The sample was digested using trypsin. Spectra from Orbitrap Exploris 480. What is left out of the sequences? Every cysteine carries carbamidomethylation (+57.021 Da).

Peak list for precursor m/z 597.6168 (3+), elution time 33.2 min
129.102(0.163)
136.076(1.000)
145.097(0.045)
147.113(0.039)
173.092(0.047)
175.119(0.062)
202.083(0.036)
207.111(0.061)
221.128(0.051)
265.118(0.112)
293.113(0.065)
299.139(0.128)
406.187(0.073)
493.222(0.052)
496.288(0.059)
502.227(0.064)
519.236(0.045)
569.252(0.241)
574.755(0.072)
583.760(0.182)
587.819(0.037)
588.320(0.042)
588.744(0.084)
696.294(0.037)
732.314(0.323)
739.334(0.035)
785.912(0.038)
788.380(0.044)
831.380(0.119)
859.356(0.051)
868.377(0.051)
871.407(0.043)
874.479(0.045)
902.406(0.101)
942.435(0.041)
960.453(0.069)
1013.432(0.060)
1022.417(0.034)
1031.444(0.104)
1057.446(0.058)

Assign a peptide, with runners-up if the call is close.
NSLKTEDTAVYYCAR
Conf.: 0.99

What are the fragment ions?
175.119 → y1
406.187 → y3
569.252 → y4
732.314 → y5
831.380 → y6
202.083 → b2
788.380 → b7
960.453 → b9
871.407 → b8-H2O
145.097 → internal TA-CO
173.092 → internal TA
136.076 → immonium Y